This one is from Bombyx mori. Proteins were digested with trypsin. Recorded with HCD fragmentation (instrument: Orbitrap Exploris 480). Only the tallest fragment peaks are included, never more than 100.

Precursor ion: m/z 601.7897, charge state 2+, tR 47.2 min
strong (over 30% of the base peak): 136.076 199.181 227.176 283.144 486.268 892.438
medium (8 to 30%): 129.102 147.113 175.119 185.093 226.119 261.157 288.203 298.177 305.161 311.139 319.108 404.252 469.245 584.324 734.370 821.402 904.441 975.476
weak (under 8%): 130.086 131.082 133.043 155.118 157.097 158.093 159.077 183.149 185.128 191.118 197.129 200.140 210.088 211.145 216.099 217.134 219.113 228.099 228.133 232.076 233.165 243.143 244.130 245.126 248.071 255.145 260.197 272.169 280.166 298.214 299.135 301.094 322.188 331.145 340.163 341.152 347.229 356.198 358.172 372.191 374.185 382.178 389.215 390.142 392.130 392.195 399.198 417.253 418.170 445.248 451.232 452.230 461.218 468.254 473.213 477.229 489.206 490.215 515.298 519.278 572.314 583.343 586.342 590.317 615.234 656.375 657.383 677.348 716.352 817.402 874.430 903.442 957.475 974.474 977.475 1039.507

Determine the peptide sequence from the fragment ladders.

The precursor's neutral mass is 1201.565 Da, given m/z 601.7897 and charge 2+.

y ions: C-terminus first, starting mass water plus a proton (19.018):
y1 147.113: +128.095 = K
y2 260.197: +113.084 = L/I
y3 347.229: +87.032 = S
y4 404.252: +57.023 = G
y5 519.278: +115.026 = D
y6 590.317: +71.039 = A
y7 677.348: +87.031 = S
y8 734.370: +57.022 = G
y9 821.402: +87.032 = S
y10 892.438: +71.036 = A
y11 1039.507: +147.069 = F
From: last y ion; to: whole peptide (MH+); difference: 163.07 = Y

b ladder, starting at 1.007 for a proton, read from the N-terminus:
b2 311.139: +310.132 = a gap, perhaps F + Y
b3 382.178: +71.039 = A

Peptide match YFASGSADGSIK; calc. mass 1201.562 Da. Note that the steps do not separate L from I.

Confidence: firm
Fragment ions:
129.10 → y1-H2O
130.09 → y1-NH3
136.08 → imm(Y)
147.11 → y1
216.10 → int(ASG)
260.20 → y2
283.14 → a2
311.14 → b2
347.23 → y3
382.18 → b3
404.25 → y4
519.28 → y5
590.32 → y6
677.35 → y7
716.35 → y8-H2O
734.37 → y8
821.40 → y9
874.43 → y10-H2O
892.44 → y10
1039.51 → y11
Probable co-eluting peptide: LIASC[+57.0215]AVPQNK [z=2] - b2 227.18, y2 261.16, b3 298.21, y3 389.22, y4 486.27, y6 656.38, y8 903.44, y9 974.47